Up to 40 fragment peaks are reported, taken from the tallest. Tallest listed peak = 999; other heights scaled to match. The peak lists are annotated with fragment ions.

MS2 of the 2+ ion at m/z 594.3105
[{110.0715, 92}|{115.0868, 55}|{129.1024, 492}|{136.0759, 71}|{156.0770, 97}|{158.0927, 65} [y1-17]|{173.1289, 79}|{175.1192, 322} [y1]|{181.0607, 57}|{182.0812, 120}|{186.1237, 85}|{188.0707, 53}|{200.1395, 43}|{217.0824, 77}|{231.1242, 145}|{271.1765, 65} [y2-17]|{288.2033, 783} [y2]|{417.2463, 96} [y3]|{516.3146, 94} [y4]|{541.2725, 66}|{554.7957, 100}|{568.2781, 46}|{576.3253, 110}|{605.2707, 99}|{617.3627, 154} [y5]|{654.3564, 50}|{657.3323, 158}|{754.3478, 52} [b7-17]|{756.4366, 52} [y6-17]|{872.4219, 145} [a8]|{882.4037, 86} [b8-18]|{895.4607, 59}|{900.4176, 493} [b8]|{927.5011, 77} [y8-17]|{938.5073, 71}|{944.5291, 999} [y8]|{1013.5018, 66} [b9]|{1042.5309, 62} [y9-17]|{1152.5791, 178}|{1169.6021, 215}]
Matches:
- QDGNRTVEIR, probability 99%
PTMs: none
Formula: C47H82N18O18
Bonds covered: 6 of 9
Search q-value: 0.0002
Protein: Large ribosomal subunit protein uL6 (rpl-9, Q95Y90)
Taxon: Caenorhabditis elegans
Neutral mass: 1186.606 Da
Cleavage: one end was not made by the enzyme

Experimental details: Sample source (organism): Caenorhabditis elegans. Conditions of this sample: strain: syp-4::ha(ie29); gfp::cosa-1(meIs8); genotype: HA-tagged SYP-4, GFP-tagged COSA-1; material: meiotic nuclei from germline; time: young adult (48 hours after L1); medium: peptone-enriched nematode growth medium with E. coli OP50; treatment: bait: anti-HA antibody (SYP-4::HA); extract: anti-HA immunoprecipitation, in-gel digestion. The digest was prepared with chymotrypsin.